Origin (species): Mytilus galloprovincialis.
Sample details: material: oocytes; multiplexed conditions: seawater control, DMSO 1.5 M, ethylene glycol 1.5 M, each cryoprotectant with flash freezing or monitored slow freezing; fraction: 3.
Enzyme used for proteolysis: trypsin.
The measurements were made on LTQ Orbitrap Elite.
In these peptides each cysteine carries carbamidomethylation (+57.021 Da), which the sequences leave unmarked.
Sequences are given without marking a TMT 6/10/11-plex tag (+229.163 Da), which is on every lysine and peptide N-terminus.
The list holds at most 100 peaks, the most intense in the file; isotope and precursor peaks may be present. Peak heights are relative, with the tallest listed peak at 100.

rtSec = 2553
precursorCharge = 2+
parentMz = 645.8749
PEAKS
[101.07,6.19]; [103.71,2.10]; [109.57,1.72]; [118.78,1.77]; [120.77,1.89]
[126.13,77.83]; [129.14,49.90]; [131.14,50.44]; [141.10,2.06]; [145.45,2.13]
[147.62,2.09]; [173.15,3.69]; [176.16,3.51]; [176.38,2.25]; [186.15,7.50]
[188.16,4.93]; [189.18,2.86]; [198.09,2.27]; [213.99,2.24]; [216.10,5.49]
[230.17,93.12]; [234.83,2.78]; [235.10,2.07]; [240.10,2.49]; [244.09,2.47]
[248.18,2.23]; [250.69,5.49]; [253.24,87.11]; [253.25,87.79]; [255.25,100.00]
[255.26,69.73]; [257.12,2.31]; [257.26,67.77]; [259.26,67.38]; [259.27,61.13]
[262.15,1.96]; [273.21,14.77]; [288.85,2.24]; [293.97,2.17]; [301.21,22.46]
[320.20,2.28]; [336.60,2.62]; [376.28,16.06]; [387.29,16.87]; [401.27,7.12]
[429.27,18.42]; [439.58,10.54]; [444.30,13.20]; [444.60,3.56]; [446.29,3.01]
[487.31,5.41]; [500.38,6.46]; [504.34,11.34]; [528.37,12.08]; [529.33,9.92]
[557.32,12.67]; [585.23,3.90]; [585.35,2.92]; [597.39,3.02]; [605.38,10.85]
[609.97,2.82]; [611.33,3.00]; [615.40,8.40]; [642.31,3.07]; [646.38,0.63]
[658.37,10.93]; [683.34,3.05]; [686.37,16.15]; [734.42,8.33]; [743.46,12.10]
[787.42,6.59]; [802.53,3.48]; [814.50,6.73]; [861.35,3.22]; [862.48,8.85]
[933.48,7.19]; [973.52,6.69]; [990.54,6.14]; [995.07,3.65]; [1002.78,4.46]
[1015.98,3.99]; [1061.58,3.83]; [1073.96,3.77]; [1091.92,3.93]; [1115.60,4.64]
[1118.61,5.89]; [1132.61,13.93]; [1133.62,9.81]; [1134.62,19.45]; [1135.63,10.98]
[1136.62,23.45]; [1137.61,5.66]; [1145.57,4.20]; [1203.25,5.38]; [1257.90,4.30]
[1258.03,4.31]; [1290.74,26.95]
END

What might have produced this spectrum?
AQQETQK
Conf.: 0.99

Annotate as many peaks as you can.
101.07: imm(Q), 126.13: tag reporter, 129.14: tag reporter, 131.14: tag reporter, 230.17: whole tag, 273.21: a1, 301.21: b1, 376.28: y1, 401.27: a2, 429.27: b2, 487.31: y2-NH3, 504.34: y2, 529.33: a3, 557.32: b3, 605.38: y3, 658.37: a4, 686.37: b4, 734.42: y4, 787.42: b5, 862.48: y5, 973.52: y6-NH3, 990.54: y6, 1290.74: precursor

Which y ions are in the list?
y1, y2, y3, y4, y5 and y6.

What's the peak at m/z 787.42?
m/z 787.42: b5, the first 5 residues (AQQET), charge 1+.